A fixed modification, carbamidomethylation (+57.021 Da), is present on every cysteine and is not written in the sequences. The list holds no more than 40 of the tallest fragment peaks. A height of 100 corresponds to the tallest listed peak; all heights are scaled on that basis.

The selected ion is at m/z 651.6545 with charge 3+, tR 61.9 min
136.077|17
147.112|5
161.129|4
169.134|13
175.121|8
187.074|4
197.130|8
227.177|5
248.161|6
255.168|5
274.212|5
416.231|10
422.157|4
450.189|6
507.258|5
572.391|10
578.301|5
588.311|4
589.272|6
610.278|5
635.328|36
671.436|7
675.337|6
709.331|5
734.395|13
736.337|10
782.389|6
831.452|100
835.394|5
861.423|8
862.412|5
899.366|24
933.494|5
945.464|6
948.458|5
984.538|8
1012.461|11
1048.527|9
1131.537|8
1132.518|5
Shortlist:
1. AFYNNVLGEYEEYITK (prob. 0.90)
Modifications: none
Chemical formula: C91H129N19O29
Mass error: +10.9 ppm
Explained intensity: 26%
Cleavages seen: 6 of 15
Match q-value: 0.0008
Observed mass: 1951.942 Da
Matched peaks:
136.077|17 [imm Y]
147.112|5 [y1]
161.129|4 [none]
169.134|13 [none]
175.121|8 [none]
187.074|4 [none]
197.130|8 [none]
227.177|5 [none]
248.161|6 [y2]
255.168|5 [none]
274.212|5 [none]
416.231|10 [none]
422.157|4 [internal EYE]
450.189|6 [none]
507.258|5 [none]
572.391|10 [none]
578.301|5 [none]
588.311|4 [none]
589.272|6 [none]
610.278|5 [none]
635.328|36 [y5-18]
671.436|7 [none]
675.337|6 [none]
709.331|5 [b6]
734.395|13 [none]
736.337|10 [none]
782.389|6 [y6]
831.452|100 [none]
835.394|5 [none]
861.423|8 [b8-18]
862.412|5 [b8-17]
899.366|24 [none]
933.494|5 [none]
945.464|6 [y7]
948.458|5 [none]
984.538|8 [none]
1012.461|11 [none]
1048.527|9 [none]
1131.537|8 [y9]
1132.518|5 [none]

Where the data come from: Biological source: Homo sapiens. Sample conditions: material: kidney biopsy, formalin-fixed paraffin-embedded; clinical group: focal segmental glomerulosclerosis (children). Protease for the digest: trypsin. MS instrument: Q Exactive HF | fragmentation: HCD.